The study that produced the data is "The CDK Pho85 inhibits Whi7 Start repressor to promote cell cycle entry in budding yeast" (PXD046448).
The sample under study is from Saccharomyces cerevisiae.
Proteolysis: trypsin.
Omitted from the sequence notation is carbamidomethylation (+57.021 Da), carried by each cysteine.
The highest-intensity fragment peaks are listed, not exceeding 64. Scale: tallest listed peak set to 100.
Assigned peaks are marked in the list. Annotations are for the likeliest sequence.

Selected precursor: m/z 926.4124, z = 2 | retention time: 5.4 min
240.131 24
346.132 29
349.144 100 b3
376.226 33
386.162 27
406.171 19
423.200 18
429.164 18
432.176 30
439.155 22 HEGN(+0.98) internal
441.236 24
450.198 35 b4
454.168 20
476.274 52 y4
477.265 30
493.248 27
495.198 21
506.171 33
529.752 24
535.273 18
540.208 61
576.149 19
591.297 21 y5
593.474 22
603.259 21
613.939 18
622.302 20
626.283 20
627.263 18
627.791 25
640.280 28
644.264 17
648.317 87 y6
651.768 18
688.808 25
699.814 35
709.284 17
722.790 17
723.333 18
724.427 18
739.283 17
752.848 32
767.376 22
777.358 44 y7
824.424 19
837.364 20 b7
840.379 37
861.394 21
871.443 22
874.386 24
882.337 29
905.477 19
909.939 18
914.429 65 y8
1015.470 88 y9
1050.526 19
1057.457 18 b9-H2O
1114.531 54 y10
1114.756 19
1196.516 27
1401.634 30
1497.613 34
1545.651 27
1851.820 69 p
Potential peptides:
#1 NSFTCQVTHEGN(+0.98)TVEK: 0.98
Elemental formula: C76H118N22O30S
Monoisotopic mass: 1850.8105 Da
Explained intensity: 36%
Cleavages seen: 9 of 15
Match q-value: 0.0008
Observed mass: 1850.810 Da